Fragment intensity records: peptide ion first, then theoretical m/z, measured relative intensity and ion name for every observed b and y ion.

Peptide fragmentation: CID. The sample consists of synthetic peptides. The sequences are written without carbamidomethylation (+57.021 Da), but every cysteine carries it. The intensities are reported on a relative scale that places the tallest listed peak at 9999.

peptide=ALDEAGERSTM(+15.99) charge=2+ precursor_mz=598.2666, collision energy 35
185.128 <500> <b2>
267.101 <1400> <y2>
300.155 <1700> <b3>
354.133 <1300> <y3>
384.171 <300> <y7++>
429.198 <1600> <b4>
500.235 <3798> <b5>
506.206 <3501> <y9++>
510.234 <3200> <y4>
515.744 <200> <b10++>
557.257 <1600> <b6>
562.748 <500> <y10++>
639.277 <2099> <y5>
686.299 <1400> <b7>
696.298 <9999> <y6>
767.335 <5097> <y7>
842.400 <4199> <b8>
896.378 <1700> <y8>
929.432 <2800> <b9>
1011.405 <3899> <y9>
1030.480 <6298> <b10>

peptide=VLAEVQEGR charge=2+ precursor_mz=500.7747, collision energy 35
213.160 <2700> <b2>
232.140 <400> <y2>
284.197 <800> <b3>
361.183 <900> <y3>
394.698 <1200> <y7++>
413.239 <1400> <b4>
451.241 <600> <y8++>
489.242 <2600> <y4>
512.308 <700> <b5>
588.310 <2400> <y5>
640.366 <500> <b6>
717.353 <2099> <y6>
769.409 <400> <b7>
788.390 <9999> <y7>
826.430 <100> <b8>
901.474 <300> <y8>

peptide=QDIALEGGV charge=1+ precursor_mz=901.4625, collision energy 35
357.177 <1300> <b3>
361.172 <700> <y4>
428.214 <2500> <b4>
474.256 <2500> <y5>
541.298 <2900> <b5>
545.293 <2300> <y6>
658.377 <1600> <y7>
670.341 <7597> <b6>
727.362 <3200> <b7>
784.384 <9999> <b8>